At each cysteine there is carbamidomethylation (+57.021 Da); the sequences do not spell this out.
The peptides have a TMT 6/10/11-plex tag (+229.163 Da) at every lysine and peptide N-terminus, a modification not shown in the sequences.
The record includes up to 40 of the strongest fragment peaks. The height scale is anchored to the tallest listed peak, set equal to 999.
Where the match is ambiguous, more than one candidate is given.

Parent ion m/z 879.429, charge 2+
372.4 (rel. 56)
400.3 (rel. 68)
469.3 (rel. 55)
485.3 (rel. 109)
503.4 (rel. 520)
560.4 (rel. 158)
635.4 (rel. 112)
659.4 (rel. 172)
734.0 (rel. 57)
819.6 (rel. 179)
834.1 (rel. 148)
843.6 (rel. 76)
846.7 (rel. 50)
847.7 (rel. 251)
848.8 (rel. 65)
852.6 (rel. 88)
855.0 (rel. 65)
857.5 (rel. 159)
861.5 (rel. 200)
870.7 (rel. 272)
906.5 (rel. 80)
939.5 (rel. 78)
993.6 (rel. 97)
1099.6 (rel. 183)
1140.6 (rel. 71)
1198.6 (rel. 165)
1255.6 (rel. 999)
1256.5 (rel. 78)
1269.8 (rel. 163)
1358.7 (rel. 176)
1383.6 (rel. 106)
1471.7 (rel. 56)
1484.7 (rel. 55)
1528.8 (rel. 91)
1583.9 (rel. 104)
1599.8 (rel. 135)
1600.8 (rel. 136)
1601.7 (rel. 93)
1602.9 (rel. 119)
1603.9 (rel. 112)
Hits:
1. GLCVCSSFDQTVR | almost certain
Calculated monoisotopic mass: 1756.8439 Da | Share of listed intensity explained: 65% | Bonds covered: 12 of 12 | Organism: Homo sapiens | Neutral mass: 1756.843 Da | Order not shown by the fragments: none
Assignments:
372.4 (rel. 56) (a2)
400.3 (rel. 68) (b2)
469.3 (rel. 55) (n/a)
485.3 (rel. 109) (y4-H2O)
503.4 (rel. 520) (y4)
560.4 (rel. 158) (b3)
635.4 (rel. 112) (n/a)
659.4 (rel. 172) (b4)
734.0 (rel. 57) (n/a)
819.6 (rel. 179) (b5)
834.1 (rel. 148) (n/a)
843.6 (rel. 76) (n/a)
846.7 (rel. 50) (n/a)
847.7 (rel. 251) (n/a)
848.8 (rel. 65) (n/a)
852.6 (rel. 88) (y7)
855.0 (rel. 65) (n/a)
857.5 (rel. 159) (n/a)
861.5 (rel. 200) (n/a)
870.7 (rel. 272) (precursor-H2O++)
906.5 (rel. 80) (b6)
939.5 (rel. 78) (y8)
993.6 (rel. 97) (b7)
1099.6 (rel. 183) (y9)
1140.6 (rel. 71) (b8)
1198.6 (rel. 165) (y10)
1255.6 (rel. 999) (b9)
1256.5 (rel. 78) (b9 13C)
1269.8 (rel. 163) (n/a)
1358.7 (rel. 176) (y11)
1383.6 (rel. 106) (b10)
1471.7 (rel. 56) (y12)
1484.7 (rel. 55) (b11)
1528.8 (rel. 91) (n/a)
1583.9 (rel. 104) (b12)
1599.8 (rel. 135) (n/a)
1600.8 (rel. 136) (n/a)
1601.7 (rel. 93) (n/a)
1602.9 (rel. 119) (n/a)
1603.9 (rel. 112) (n/a)

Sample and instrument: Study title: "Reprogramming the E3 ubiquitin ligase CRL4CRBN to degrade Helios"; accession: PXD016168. This one is from Homo sapiens. Recorded for this sample: run type: fraction series; strain: Jurkat; material: cells; health: T-cell acute lymphoblastic leukemia cell line; time: 4 hours; tmt channels: vehicle (DMSO) x3, ALV1 1 µM, ALV2 1 µM; fraction: 13. Enzyme used for proteolysis: trypsin. Which instrument and fragmentation? Orbitrap Fusion Lumos and CID. Fragment tolerance: 0.5 m/z.